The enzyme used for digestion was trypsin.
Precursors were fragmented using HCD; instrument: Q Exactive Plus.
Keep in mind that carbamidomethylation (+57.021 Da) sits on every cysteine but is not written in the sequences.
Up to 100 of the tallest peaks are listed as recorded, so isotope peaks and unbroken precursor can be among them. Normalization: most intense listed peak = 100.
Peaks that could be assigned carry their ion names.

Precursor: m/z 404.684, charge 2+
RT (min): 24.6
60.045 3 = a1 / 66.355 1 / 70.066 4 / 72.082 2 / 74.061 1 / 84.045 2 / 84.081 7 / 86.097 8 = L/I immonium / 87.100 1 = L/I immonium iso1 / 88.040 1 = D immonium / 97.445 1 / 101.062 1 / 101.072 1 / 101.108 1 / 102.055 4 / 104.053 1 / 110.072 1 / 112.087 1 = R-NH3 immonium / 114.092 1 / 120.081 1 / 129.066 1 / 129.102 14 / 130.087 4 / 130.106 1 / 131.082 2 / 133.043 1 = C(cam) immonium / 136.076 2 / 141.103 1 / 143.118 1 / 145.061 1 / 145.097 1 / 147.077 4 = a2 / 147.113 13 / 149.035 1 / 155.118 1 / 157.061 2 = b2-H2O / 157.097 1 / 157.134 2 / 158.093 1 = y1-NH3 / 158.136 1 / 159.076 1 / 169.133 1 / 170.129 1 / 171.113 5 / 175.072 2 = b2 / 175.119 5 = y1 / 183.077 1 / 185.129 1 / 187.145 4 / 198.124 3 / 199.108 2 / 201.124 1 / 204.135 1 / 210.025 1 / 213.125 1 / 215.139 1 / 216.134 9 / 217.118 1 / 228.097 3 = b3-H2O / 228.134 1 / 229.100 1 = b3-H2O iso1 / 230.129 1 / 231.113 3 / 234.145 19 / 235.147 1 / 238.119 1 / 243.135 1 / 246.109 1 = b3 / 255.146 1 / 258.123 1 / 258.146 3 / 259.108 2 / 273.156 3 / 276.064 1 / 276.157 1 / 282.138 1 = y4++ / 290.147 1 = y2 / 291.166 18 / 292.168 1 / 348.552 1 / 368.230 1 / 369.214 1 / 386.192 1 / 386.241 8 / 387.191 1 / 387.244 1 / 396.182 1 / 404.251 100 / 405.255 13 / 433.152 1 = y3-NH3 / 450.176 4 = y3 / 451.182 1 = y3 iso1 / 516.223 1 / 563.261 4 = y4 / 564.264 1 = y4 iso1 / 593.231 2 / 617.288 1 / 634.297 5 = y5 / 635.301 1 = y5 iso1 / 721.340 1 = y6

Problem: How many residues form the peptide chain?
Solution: It contains 7 residues.

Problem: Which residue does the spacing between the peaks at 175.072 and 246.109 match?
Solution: The gap equals 71.037 and corresponds to alanine (A), which has a residue mass of 71.037.

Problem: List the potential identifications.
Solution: SSALCDR
Conf.: 99%

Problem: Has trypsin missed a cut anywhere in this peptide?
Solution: Zero missed sites.

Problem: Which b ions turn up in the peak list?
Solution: b2 and b3.

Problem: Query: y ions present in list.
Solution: y1, y2, y3, y4, y5 and y6.

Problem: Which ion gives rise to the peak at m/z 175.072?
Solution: At m/z 175.072: b2, corresponding to the first 2 residues (SS), charge 1+.